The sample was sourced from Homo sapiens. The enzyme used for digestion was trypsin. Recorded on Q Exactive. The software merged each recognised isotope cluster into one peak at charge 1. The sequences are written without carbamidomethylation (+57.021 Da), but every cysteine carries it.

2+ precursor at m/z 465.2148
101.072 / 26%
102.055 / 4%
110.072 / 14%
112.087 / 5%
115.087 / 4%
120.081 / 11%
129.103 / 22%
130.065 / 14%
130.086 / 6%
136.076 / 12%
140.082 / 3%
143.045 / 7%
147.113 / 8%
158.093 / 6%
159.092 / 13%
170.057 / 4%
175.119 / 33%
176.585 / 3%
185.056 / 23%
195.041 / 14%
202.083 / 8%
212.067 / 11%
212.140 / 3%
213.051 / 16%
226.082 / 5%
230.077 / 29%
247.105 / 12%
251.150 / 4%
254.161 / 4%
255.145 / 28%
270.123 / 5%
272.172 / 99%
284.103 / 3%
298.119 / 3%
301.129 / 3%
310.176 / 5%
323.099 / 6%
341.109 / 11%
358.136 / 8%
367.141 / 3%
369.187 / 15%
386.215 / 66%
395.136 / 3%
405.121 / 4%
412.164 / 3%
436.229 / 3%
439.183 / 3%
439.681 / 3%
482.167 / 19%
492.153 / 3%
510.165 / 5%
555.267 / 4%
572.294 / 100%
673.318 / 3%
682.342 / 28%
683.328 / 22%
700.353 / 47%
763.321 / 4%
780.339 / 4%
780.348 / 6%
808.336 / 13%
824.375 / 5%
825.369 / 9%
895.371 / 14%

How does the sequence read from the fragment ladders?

The precursor has m/z 465.2148 and charge 2+, which gives a neutral mass of 928.415 Da.

y ladder, starting at 19.018 for water plus a proton, read from the C-terminus:
y1 175.119: +156.101 = R
y2 272.172: +97.053 = P
y3 386.215: +114.043 = N
y4 572.294: +186.079 = W
y5 700.353: +128.059 = Q
Mass difference, last y ion to MH+: 229.07 = a gap consistent with D + N

Stepping through the b ions from the N-terminus, beginning from a proton (1.007):
b2 230.077: +229.070 = a gap consistent with D + N
b3 358.136: +128.059 = Q

Reading, N- to C-terminus: (229.070 Da)QWNPR (unresolved stretches are given as masses).

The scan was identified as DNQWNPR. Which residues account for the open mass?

229.070 Da is DN, whose residues add up to 229.070.
Whole peptide: calculated 928.415 Da, measured 928.415.

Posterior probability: 99%
Interpreted peaks: immonium Q at 101.072, immonium R-NH3 at 112.087, y1-NH3 at 158.093, immonium W at 159.092, y1 at 175.119, a2 at 202.083, b2-H2O at 212.067, b2-NH3 at 213.051, b2 at 230.077, y2-H2O at 254.161, y2-NH3 at 255.145, y2 at 272.172, internal-WN at 301.129, b3-NH3 at 341.109, b3 at 358.136, y3-NH3 at 369.187, y3 at 386.215, y4-NH3 at 555.267, y4 at 572.294, y5-NH3 at 683.328, y5 at 700.353